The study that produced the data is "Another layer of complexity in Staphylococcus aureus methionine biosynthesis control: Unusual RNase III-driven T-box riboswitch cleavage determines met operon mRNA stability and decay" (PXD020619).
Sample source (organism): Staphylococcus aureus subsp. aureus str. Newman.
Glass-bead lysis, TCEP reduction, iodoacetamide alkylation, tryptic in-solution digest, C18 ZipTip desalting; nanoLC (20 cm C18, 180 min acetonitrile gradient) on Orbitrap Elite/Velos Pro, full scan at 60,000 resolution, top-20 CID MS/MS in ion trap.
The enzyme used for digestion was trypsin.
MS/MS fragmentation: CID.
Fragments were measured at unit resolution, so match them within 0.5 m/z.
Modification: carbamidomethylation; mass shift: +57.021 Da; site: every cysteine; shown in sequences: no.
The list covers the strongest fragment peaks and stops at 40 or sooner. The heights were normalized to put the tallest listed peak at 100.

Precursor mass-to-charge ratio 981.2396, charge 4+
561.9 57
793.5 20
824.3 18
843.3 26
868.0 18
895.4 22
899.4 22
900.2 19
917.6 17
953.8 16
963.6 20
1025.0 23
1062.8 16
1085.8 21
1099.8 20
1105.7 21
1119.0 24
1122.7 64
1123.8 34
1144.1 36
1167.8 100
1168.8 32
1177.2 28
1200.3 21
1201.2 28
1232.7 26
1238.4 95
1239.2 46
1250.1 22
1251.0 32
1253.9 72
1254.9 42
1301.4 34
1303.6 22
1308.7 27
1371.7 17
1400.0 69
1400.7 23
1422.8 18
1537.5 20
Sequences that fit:
1. RTPVIAVDAPAQHTQLHATDITQHDTEVDNVDNTAK (60%)
2. something else (40%)
Peaks accounted for: b21++ = 1119.0; b24++ = 1301.4; y12-NH3 = 1303.6; b26-H2O++ = 1400.7; b15++ or y14++ = 793.5